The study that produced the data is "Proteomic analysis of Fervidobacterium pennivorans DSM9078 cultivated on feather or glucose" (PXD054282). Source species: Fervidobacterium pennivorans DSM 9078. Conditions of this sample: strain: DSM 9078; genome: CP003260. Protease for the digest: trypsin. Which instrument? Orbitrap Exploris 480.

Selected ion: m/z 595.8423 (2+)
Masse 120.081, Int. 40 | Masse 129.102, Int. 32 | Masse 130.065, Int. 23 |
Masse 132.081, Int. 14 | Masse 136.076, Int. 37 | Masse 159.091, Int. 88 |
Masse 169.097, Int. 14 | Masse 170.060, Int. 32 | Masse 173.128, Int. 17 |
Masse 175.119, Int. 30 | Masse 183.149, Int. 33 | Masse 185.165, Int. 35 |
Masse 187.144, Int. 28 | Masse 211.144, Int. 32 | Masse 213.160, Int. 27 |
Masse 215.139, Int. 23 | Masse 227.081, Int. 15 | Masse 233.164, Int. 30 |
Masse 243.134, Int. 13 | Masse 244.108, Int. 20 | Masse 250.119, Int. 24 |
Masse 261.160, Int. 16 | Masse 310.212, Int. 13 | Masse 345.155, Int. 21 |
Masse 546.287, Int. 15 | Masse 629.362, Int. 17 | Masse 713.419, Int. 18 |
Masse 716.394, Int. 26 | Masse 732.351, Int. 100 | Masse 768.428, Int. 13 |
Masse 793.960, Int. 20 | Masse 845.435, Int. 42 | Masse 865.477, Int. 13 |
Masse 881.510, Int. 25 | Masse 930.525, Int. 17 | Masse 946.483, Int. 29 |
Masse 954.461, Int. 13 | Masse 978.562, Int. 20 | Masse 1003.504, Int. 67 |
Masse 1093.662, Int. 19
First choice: LFTISPTANVK (confidence 90%)
Modified residues: none; Calculated mass: 1189.6707 Da; Share of listed intensity explained: 16%; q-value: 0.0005; Protein match: Glycogen debranching enzyme GlgX (Ferpe_0213, H9UA21); Position in protein: 189-199
Interpreted peaks:
120.081,immonium F
129.102,y(1)-H2O
233.164,a(2)
261.160,b(2)
629.362,y(6)
716.394,y(7)
930.525,y(9)
Probably co-isolated: WGTIGEELER, charge 2, m/z 595.30; its peaks: y(1) 175.119, b(2) 244.108, b(3) 345.155, y(4) 546.287, y(6) 732.351, y(7) 845.435, y(8) 946.483, y(9) 1003.504